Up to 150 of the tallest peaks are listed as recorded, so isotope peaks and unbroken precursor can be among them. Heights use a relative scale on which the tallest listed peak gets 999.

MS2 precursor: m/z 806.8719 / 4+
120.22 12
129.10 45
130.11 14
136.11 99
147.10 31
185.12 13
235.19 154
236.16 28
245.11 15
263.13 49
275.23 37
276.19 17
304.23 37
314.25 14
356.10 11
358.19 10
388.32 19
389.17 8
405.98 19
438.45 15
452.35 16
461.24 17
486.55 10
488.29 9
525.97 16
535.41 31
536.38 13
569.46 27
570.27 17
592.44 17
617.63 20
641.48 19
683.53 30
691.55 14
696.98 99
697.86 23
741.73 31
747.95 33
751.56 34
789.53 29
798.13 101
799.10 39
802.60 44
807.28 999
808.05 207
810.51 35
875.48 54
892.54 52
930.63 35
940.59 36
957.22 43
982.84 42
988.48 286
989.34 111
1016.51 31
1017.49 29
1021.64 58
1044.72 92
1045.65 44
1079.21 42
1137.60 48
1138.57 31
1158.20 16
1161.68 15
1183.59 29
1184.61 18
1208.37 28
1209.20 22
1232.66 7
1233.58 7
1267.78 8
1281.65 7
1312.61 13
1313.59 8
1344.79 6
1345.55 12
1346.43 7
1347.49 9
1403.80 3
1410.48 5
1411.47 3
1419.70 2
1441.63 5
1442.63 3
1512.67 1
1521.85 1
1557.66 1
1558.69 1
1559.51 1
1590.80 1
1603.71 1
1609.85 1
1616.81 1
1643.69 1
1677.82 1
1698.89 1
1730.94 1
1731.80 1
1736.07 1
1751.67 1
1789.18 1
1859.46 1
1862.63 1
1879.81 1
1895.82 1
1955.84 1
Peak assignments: [(147.10, "y1 +K"), (275.23, "y2 +K"), (388.32, "y3 +I"), (810.51, "y6 +FQF"), (405.98, "y6(2+)"), (1183.59, "y9 +DEE"), (592.44, "y9(2+)"), (1312.61, "y10 +E"), (1643.69, "y13 +SDE"), (930.63, "y15(2+) +ES"), (1044.72, "y17(2+) +PM"), (696.98, "y17(3+)"), (1161.68, "y19(2+) +YA"), (1267.78, "y21(2+) +PD"), (988.48, "y25(3+)"), (263.13, "b2 +YV"), (691.55, "b6"), (452.35, "b8(2+) +PD"), (1137.60, "b10 +YA"), (569.46, "b10(2+)"), (683.53, "b12(2+) +PM"), (747.95, "b13(2+) +E"), (892.54, "b16(2+) +SSD"), (957.22, "b17(2+) +E"), (1021.64, "b18(2+) +E"), (1079.21, "b19(2+) +D"), (1208.37, "b21(2+) +EE"), (1281.65, "b22(2+) +F"), (129.10, "y1-H2O"), (245.11, "b2-H2O"), (235.19, "a2"), (875.48, "a8"), (802.60, "precursor-H2O(4+)"), (120.22, "immonium F"), (136.11, "immonium Y"), (1138.57, "b10+i"), (1184.61, "y9+i"), (1313.59, "y10+i")]
Hits: {"YVSGKRPDYAPMESSDEEDEEFQFIKK": 0.99}
Molecular formula: C142H210N34O50S | Precursor mass error: -2.2 ppm | Share of listed intensity explained: 43% | Cleavages seen: 16 of 26 | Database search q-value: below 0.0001 | Order not shown by the fragments: Y1-V2, S3-R6, P7-D8, Y9-A10, P11-M12, S15-D16, Q23-F24

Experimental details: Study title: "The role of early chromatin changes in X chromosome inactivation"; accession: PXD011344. The analysed material came from Mus musculus. Experimental condition: strain: TX1072 female embryonic stem cell line or derived clone; material: embryonic stem cell nuclear extract; extract: anti-FLAG immunoprecipitation, on-bead digest. Proteolytic enzyme: trypsin. Fragmentation by HCD; spectra measured on Orbitrap Fusion. Fragment masses are of low resolution, good to about 0.5 m/z.